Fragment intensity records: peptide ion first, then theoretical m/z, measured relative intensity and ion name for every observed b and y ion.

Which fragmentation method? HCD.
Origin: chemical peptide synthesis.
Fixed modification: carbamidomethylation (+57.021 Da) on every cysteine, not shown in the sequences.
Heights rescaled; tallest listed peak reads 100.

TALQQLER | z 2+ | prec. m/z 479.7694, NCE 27
[173.092,82] b2, [175.119,13] y1, [273.156,1] y4++, [286.176,16] b3, [304.162,15] y2, [337.185,11] y5++,
[393.727,42] y6++, [414.235,5] b4, [417.246,23] y3, [429.246,4] y7++, [542.293,2] b5, [545.304,77] y4,
[673.363,100] y5, [784.420,1] b7, [786.447,92] y6, [857.484,10] y7

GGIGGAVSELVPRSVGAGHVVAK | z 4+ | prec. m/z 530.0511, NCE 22
[115.050,1] b2, [147.113,2] y1, [218.150,1] y2, [228.134,20] b3, [285.156,22] b4, [342.177,2] b5,
[369.716,1] y8++, [413.214,6] b6, [426.254,3] y13+++, [506.963,2] y15+++, [535.974,25] y16+++, [568.997,32] y17+++,
[589.344,28] y12++, [592.676,10] y18+++, [599.315,2] b8, [611.683,33] y19+++, [630.690,100] y20+++, [638.878,16] y13++,
[695.420,19] y14++, [738.426,4] y8, [759.941,8] y15++, [803.457,42] y16++, [841.441,1] b10, [852.991,5] y17++

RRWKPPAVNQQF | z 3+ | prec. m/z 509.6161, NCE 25
[166.086,46] y1, [294.145,12] y2, [314.196,3] b4++, [446.767,6] b7++, [496.301,36] b8++, [553.323,62] b9++,
[617.352,100] b10++, [681.381,94] b11++

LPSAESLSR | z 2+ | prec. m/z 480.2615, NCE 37
[175.119,8] y1, [211.144,7] b2, [262.151,4] y2, [298.176,1] b3, [331.677,1] y6++, [369.213,1] b4,
[375.235,3] y3, [423.719,27] y8++, [462.267,24] y4, [498.256,1] b5, [585.288,1] b6, [591.310,18] y5,
[662.347,38] y6, [749.379,100] y7, [846.432,20] y8

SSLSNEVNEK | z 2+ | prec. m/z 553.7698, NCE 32
[147.113,5] y1, [175.071,21] b2, [276.155,5] y2, [288.155,5] b3, [366.680,1] y6++, [375.187,4] b4,
[390.198,25] y3, [410.196,1] y7++, [466.738,6] y8++, [489.267,19] y4, [510.254,1] y9++, [618.309,13] y5,
[717.341,1] b7, [732.352,34] y6, [819.384,100] y7, [932.468,25] y8, [960.427,1] b9, [1019.500,2] y9

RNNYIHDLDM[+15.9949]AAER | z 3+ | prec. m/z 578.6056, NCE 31
[175.119,17] y1, [271.151,1] b2, [274.632,3] b4++, [297.139,1] y5++, [304.162,2] y2, [331.174,1] b5++,
[375.199,6] y3, [385.194,18] b3, [399.704,34] b6++, [411.195,1] y7++, [446.236,11] y4, [457.217,100] b7++,
[513.759,14] b8++, [537.238,25] y9++, [548.258,44] b4, [571.273,37] b9++, [593.271,14] y5, [593.780,1] y10++,
[644.791,8] b10++, [661.342,73] b5, [680.309,5] b11++, [708.298,17] y6, [715.828,2] b12++, [780.349,1] b13++,
[789.354,1] y13++, [798.401,4] b6, [821.382,14] y7, [913.427,3] b7, [936.409,20] y8, [1073.468,7] y9

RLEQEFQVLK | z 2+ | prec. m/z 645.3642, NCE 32
[147.113,62] y1, [260.197,62] y2, [270.192,3] b2, [328.672,9] b5++, [359.265,18] y3, [399.235,11] b3,
[402.206,27] b6++, [466.235,22] b7++, [487.324,4] y4, [515.769,11] b8++, [527.294,9] b4, [567.314,1] y9++,
[634.392,7] y5, [656.336,68] b5, [763.435,1] y6, [803.405,41] b6, [891.493,3] y7, [931.463,100] b7,
[1020.536,2] y8, [1030.532,95] b8, [1133.620,3] y9, [1143.616,40] b9

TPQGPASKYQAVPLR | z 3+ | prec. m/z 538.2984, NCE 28
[175.119,15] y1, [199.108,19] b2, [327.166,5] b3, [342.214,4] y6++, [384.188,16] b4, [385.256,39] y3,
[423.745,8] y7++, [484.324,12] y4, [529.767,20] b10++, [531.309,9] y9++, [552.278,8] b6, [555.361,29] y5,
[614.820,7] b12++, [615.354,56] y11++, [643.864,100] y12++, [683.420,13] y6, [707.894,51] y13++, [756.420,7] y14++,
[767.405,10] b8, [846.483,14] y7

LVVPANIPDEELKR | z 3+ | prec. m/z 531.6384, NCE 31
[175.119,9] y1, [213.160,100] b2, [312.228,8] b3, [337.695,3] y5++, [416.298,3] y3, [443.735,16] y7++,
[500.277,3] y8++, [545.341,2] y4, [557.299,7] y9++, [592.817,10] y10++, [641.344,98] y11++, [674.383,6] y5,
[690.878,32] y12++, [789.410,2] y6, [886.463,67] y7, [999.547,4] y8, [1113.590,6] y9, [1184.627,4] y10

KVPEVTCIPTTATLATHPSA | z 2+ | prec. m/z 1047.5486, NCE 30
[228.171,6] b2, [274.140,30] y3, [411.199,13] y4, [512.246,12] y5, [553.334,8] b5, [583.283,13] y6,
[584.304,4] y12++, [654.382,4] b6, [696.367,5] y7, [699.869,5] b13++, [797.415,14] y8, [814.413,7] b7,
[868.452,8] y9, [910.982,12] b17++, [927.497,30] b8, [933.967,56] y18++, [969.500,6] y10, [983.501,11] y19++,
[1070.548,6] y11, [1167.600,100] y12, [1280.684,10] y13, [1440.715,6] y14, [1541.763,5] y15

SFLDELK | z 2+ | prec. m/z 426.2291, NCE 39
[147.113,87] y1, [235.108,27] b2, [260.197,100] y2, [389.239,21] y3, [504.266,50] y4, [617.350,57] y5,
[764.419,3] y6